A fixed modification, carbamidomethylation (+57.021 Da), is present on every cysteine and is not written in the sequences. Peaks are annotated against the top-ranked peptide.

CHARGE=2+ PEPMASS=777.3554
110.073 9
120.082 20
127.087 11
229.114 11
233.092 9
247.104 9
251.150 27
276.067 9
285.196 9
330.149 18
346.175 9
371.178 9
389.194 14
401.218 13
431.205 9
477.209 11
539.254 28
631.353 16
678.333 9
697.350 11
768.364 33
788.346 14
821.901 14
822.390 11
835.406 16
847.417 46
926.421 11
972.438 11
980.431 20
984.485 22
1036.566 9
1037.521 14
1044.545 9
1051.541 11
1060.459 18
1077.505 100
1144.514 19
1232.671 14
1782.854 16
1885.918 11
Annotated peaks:
- 401.218: y3 +PER
- 768.364: y6 +YGF
- 980.431: y8 +PD
- 1077.505: y9 +P
- 539.254: y9++
- 330.149: b3 +MPT
- 477.209: b4 +F
- 1060.459: y9-NH3
- 346.175: internal-PTF
- 120.082: immonium F
Best candidate: MPTFPPDYGFPER
Match confidence: 90%
Alternative assignments: none found
PTMs: none; Elemental formula: C73H100N16O20S; Theoretical neutral mass: 1552.7021 Da; Precursor mass error: -3.7 ppm; Bond coverage: 5 of 12; Source protein: NADH dehydrogenase [ubiquinone] 1 beta subcomplex subunit 7 (NDUFB7, F1SCH1); Protein positions: 22-34; Neutral mass: 1552.696 Da; Residues the ladder does not order: M1-T3, P6-D7, Y8-F10, P11-R13

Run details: organism=Sus scrofa domesticus. Recorded for this sample: material: spermatozoa. Proteins were cut into peptides with trypsin. Data were collected on TripleTOF 5600.